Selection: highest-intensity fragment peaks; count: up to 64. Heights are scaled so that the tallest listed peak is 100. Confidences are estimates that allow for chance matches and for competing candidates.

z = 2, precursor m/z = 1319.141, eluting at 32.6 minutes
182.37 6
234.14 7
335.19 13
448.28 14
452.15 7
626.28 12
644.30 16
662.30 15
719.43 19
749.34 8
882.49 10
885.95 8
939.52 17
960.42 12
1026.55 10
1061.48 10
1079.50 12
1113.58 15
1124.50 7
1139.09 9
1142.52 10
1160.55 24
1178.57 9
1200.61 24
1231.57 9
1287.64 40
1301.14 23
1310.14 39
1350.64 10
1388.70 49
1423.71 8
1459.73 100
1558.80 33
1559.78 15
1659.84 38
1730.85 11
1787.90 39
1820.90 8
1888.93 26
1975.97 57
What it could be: {"SSN[Deamidated]ASTISTGATVATSSSSGYGTILTSK": "fairly high, 90%"}
Mods: deamidation on N3 | Elemental formula: C108H181N29O47 | Calculated mass: 2636.2665 Da | Share of listed intensity explained: 88% | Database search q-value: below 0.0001 | Species: Ferrimicrobium acidiphilum | Measured neutral mass: 2636.267 Da
Peak labels:
182.37 6 ?
234.14 7 y2
335.19 13 y3
448.28 14 y4
452.15 7 ?
626.28 12 ?
644.30 16 b7-H2O
662.30 15 b7
719.43 19 y7
749.34 8 b8
882.49 10 y8
885.95 8 y19-NH3^2+
939.52 17 y9
960.42 12 b11-H2O
1026.55 10 y10
1061.48 10 b12-H2O
1079.50 12 b12
1113.58 15 y11
1124.50 7 ?
1139.09 9 y24^2+
1142.52 10 ?
1160.55 24 b13-H2O
1178.57 9 b13
1200.61 24 y12
1231.57 9 b14-H2O
1287.64 40 y13
1301.14 23 ?
1310.14 39 precursor-H2O^2+
1350.64 10 b15
1388.70 49 y14
1423.71 8 ?
1459.73 100 y15
1558.80 33 y16
1559.78 15 ?
1659.84 38 y17
1730.85 11 y18
1787.90 39 y19
1820.90 8 ?
1888.93 26 y20
1975.97 57 y21

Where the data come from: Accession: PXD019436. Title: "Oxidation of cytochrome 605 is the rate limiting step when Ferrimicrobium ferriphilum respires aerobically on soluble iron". Sampled organism(s): Ferrimicrobium acidiphilum DSM 19497. Conditions of this sample: strain: DSM 19497; material: cells. Proteolysis was carried out with trypsin. MS2 spectra: HCD, acquired on Orbitrap Fusion.